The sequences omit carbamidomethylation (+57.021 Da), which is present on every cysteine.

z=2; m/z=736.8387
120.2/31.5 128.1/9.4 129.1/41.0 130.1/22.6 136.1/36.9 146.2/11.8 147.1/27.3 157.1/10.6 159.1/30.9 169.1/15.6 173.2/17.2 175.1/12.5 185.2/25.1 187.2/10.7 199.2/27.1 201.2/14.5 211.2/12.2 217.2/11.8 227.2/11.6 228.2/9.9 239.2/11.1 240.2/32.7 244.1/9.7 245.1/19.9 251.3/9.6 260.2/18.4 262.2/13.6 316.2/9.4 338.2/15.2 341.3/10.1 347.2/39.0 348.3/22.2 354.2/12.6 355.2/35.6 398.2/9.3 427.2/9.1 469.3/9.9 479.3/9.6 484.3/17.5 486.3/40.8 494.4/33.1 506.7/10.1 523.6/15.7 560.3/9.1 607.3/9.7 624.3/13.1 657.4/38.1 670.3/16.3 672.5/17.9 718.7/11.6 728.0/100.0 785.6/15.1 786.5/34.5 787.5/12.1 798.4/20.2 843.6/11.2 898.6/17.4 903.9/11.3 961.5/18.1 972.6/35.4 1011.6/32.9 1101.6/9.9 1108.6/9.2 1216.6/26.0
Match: QQDEWEYFSLK, probability 0.99
Modified residues: none | Monoisotopic mass: 1471.6620 Da | Precursor mass error: +0.6 ppm | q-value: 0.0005 | Protein match: 2-isopropylmalate synthase (leuA, Q9ZEY8) | Residues: 384-394 | Precursor neutral mass: 1471.663 Da
Interpreted peaks: 147.1 y1, 260.2 y2, 347.2 y3, 494.4 y4, 657.4 y5, 786.5 y6, 972.6 y7, 1101.6 y8, 1216.6 y9, 129.1 y1-H2O, 239.2 b2-H2O, 240.2 b2-NH3, 354.2 b3-H2O, 355.2 b3-NH3, 484.3 b4-NH3, 670.3 b5-NH3, 798.4 b6-H2O, 961.5 b7-H2O, 1108.6 b8-H2O, 728.0 parent-H2O++, 120.2 imm. F, 136.1 imm. Y, 159.1 imm. W, 787.5 y6 isotope

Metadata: Organism(s): Buchnera aphidicola str. APS (Acyrthosiphon pisum). Sample details: strain: APS (symbiont of Acyrthosiphon pisum); material: Buchnera cells isolated from pea aphids; host: Acyrthosiphon pisum line LSR1, 4th instar. Proteolysis: trypsin. For these measurements the instrument was Orbitrap Fusion. Low-resolution MS/MS; allow 0.5 m/z on fragment masses.